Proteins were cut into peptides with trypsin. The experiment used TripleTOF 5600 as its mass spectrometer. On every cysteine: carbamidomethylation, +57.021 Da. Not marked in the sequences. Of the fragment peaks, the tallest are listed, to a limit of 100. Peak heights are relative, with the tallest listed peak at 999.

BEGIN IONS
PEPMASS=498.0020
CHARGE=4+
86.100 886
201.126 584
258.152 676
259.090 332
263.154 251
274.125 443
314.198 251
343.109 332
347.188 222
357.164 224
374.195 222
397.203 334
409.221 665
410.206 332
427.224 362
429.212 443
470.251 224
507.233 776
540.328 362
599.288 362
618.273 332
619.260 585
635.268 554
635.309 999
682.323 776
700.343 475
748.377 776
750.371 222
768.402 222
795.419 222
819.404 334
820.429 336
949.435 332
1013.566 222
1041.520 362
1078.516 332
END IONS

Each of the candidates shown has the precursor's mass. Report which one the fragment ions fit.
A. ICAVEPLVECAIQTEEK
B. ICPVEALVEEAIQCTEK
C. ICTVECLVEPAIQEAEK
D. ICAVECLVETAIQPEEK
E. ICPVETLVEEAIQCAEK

Choose E, ICPVETLVEEAIQCAEK. b and y ion matches: 2 for A, 3 for B, 2 for C, 1 for D and 9 for E.

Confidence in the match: 99%
Peak assignments: [(274.13, "b2"), (347.19, "y3"), (357.16, "internal CPV"), (410.21, "y7^2"), (427.22, "internal PVET"), (470.25, "b4"), (599.29, "b5"), (682.32, "b6-H2O"), (700.34, "b6"), (748.38, "y6"), (795.42, "b7-H2O"), (819.40, "y7"), (1041.52, "b9")]